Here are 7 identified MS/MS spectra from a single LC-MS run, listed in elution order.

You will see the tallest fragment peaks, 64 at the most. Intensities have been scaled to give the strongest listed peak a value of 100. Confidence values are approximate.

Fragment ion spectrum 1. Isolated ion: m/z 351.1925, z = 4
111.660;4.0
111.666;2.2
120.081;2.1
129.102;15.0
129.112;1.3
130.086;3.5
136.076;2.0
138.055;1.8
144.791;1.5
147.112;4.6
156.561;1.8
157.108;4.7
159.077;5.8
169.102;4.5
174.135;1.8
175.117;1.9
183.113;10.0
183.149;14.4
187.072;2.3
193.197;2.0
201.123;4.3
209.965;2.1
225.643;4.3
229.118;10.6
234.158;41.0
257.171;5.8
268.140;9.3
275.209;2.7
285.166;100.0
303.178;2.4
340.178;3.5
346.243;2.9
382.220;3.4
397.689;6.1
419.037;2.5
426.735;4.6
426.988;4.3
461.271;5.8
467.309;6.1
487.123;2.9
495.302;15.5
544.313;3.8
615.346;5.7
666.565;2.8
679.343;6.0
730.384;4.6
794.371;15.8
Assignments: 129.102: y1-H2O | 129.112: a1 | 130.086: y1-NH3 | 147.112: y1 | 159.077: int(DA-CO) | 187.072: int(DA) | 201.123: int(LD-CO) | 229.118: int(LD) | 257.171: a2 | 268.140: b2-NH3 | 275.209: y2 | 285.166: b2 | 340.178: y6++ | 346.243: y3 | 382.220: b3 | 397.689: y7++ | 461.271: y4 | 467.309: a4 | 495.302: b4 | 615.346: y6-CH4SO | 679.343: y6 | 794.371: y7
Rank 1: RQPILDAM(ox)DAKK (high)

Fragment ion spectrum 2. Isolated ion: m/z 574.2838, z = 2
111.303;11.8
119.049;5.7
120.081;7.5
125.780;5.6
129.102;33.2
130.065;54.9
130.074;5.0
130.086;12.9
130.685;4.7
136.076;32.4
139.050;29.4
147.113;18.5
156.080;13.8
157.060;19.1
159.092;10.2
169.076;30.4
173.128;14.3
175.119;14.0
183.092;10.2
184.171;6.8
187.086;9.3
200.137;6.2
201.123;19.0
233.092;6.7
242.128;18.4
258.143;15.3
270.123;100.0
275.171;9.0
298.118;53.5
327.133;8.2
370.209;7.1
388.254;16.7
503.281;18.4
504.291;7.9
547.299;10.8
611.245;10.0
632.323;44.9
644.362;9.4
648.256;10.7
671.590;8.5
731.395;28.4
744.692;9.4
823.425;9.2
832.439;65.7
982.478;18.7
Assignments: 129.102: y1-H2O | 130.086: y1-NH3 | 147.113: y1 | 159.092: Imm-W | 258.143: y2-NH3 | 275.171: y2 | 298.118: b2-H2O | 388.254: y3 | 503.281: y4 | 632.323: y5 | 731.395: y6 | 832.439: y7
Rank 1: (ac)-SWTVEDLQK (high)

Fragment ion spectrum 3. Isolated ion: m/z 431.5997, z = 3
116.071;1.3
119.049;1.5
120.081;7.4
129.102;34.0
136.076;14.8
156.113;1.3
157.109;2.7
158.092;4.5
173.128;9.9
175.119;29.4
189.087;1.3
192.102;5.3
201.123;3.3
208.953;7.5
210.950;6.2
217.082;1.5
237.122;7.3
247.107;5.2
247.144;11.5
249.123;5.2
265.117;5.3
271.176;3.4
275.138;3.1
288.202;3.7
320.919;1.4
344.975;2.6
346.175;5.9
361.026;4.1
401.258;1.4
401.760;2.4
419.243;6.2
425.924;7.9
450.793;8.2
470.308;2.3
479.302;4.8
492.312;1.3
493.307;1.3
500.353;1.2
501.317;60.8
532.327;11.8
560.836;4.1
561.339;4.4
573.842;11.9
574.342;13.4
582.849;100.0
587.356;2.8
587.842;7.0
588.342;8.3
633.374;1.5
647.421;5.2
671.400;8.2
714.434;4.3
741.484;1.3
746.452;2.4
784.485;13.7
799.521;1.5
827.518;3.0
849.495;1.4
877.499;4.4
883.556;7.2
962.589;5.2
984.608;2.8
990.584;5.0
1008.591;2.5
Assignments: 136.076: Imm-Y | 157.109: y1-H2O | 158.092: y1-NH3 | 173.128: int(TV-CO) | 175.119: y1 | 201.123: int(TV) | 237.122: int(YT-CO) | 247.107: int(YT-H2O) | 265.117: int(YT) | 271.176: y2-NH3 | 275.138: b2-NH3 | 288.202: y2 | 401.258: y6++ | 419.243: y3 | 425.924: prec-NH3+++ | 450.793: y7++ | 470.308: int(TVLR) | 492.312: y8-H2O++ | 501.317: y8++ | 532.327: y4 | 573.842: y9-H2O++ | 574.342: y9-H2O++ isotope | 582.849: y9++ | 587.356: b5-H2O | 588.342: b5-NH3 | 671.400: y5-NH3 | 784.485: y6-NH3 | 883.556: y7-NH3 | 984.608: y8-NH3
Rank 1: KYTVLRLMIR (high)

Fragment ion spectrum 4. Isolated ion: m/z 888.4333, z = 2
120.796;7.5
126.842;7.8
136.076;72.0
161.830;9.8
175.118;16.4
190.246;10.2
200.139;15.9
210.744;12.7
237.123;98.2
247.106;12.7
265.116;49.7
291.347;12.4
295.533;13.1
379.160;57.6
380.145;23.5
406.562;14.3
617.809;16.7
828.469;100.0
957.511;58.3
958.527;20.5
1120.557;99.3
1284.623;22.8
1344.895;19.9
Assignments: 136.076: Imm-Y | 175.118: y1 | 237.123: a2 | 247.106: b2-H2O | 265.116: b2 | 380.145: b3 | 828.469: y7 | 957.511: y8 | 1120.557: y9
Rank 1: TYN(deam)LYYEGQNLQLR (fairly high)

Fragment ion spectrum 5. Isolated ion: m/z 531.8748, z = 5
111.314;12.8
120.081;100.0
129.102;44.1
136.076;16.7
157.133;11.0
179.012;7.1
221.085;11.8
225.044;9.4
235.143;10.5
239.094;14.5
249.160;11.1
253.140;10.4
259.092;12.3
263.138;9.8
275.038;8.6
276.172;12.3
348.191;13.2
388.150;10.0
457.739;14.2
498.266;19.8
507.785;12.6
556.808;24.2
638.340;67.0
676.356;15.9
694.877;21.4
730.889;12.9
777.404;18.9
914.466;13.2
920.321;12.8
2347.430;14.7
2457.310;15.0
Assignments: 120.081: Imm-F | 129.102: y1-H2O | 136.076: Imm-Y | 235.143: int(YV-CO) | 259.092: int(EE) | 263.138: int(YV) | 276.172: b2 | 348.191: int(ALY) | 457.739: y8++ | 498.266: y9-H2O++ | 556.808: y10++ | 638.340: y11++ | 676.356: y6 | 694.877: y12++ | 777.404: y7 | 914.466: y8
Rank 1: FKIENSAEEFALYVVHTSGEKQK at M+1 (fairly high)

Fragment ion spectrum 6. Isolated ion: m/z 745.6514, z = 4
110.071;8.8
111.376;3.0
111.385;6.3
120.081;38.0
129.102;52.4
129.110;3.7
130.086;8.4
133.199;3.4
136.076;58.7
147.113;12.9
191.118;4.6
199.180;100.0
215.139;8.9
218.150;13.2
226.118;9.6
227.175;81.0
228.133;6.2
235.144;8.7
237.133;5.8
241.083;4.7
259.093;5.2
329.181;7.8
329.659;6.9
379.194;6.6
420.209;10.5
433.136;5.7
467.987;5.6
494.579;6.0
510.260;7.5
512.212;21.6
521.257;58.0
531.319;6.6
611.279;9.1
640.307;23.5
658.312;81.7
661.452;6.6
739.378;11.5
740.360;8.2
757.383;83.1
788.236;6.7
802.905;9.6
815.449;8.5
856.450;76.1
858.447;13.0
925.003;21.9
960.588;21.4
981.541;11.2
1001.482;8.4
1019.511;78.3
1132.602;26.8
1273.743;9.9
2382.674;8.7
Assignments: 110.071: Imm-H | 120.081: Imm-F | 129.102: y1-H2O | 130.086: y1-NH3 | 136.076: Imm-Y | 147.113: y1 | 199.180: a2 | 227.175: b2 | 228.133: int(LN) | 237.133: int(VH) | 241.083: int(EE-H2O) | 259.093: int(EE) | 329.659: y6++ | 379.194: y7++ | 420.209: y4 | 510.260: y9++ | 521.257: y5 | 640.307: y6-H2O | 658.312: y6 | 739.378: y7-H2O | 740.360: y7-NH3 | 757.383: y7 | 815.449: b14++ | 856.450: y8 | 1019.511: y9 | 1132.602: y10
Rank 1: LLLNKFKIENSAEEFALYVVHTSGEK (fairly high)

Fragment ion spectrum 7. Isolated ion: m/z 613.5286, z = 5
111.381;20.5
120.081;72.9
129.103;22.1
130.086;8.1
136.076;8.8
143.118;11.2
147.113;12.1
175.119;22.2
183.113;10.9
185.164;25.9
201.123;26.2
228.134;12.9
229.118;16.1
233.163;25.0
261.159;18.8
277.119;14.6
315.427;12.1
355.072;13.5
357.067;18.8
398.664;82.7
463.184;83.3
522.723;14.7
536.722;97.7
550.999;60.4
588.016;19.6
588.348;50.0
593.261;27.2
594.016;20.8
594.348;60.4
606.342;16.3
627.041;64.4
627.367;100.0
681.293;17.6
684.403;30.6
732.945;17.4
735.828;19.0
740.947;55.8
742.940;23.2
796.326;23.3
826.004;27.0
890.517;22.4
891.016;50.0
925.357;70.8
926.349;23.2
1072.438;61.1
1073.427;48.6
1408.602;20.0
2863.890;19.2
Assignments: 120.081: Imm-F | 175.119: y1 | 183.113: int(IS-H2O) | 201.123: int(IS) | 228.134: int(LN) | 229.118: int(VE) | 233.163: int(FI-CO) | 261.159: int(FI) | 277.119: int(EF) | 398.664: b6++ | 463.184: b7++ | 536.722: b8++ | 550.999: y14+++ | 593.261: b9++ | 594.016: y15+++ | 627.041: y16+++ | 681.293: b5 | 684.403: y11++ | 735.828: b12++ | 740.947: y12++ | 796.326: b6 | 826.004: y14++ | 890.517: y15++ | 925.357: b7 | 1072.438: b8
Rank 1: HREEEDEFIVEGLLNISWGLRRPIR (fairly high)

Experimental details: Source species: Homo sapiens. The digestion used trypsin. Fragmentation used: HCD.